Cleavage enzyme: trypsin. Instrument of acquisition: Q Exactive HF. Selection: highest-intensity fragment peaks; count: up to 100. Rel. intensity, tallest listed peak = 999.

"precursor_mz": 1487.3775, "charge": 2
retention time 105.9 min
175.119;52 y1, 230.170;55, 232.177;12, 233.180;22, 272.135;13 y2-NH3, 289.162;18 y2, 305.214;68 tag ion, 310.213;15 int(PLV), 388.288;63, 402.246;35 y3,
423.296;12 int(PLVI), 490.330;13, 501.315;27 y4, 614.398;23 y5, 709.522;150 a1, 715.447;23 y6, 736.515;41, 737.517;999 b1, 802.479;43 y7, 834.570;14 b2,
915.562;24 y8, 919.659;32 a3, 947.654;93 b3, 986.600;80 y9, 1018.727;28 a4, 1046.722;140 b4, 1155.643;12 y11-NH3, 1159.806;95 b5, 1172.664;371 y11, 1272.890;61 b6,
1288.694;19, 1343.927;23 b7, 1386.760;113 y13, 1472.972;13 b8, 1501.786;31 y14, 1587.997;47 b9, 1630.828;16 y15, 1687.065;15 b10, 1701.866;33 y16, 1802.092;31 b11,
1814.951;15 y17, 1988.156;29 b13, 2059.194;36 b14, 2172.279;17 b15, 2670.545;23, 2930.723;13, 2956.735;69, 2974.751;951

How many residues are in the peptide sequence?
Length: 22 residues.

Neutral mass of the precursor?
The m/z less the proton mass (1.00728), all multiplied by 2, is 2972.740 Da.

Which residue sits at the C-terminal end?
R = arginine.

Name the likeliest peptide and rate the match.
(+304.21)-K(+304.21)PLVIIAEDVDGEALSTLVLNR
Estimated probability: 99%

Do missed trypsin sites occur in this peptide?
No, none.

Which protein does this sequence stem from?
60 kDa heat shock protein, mitochondrial (Hspd1, P63039), residues 269 to 290 (not unique: other genes encoding it, 1).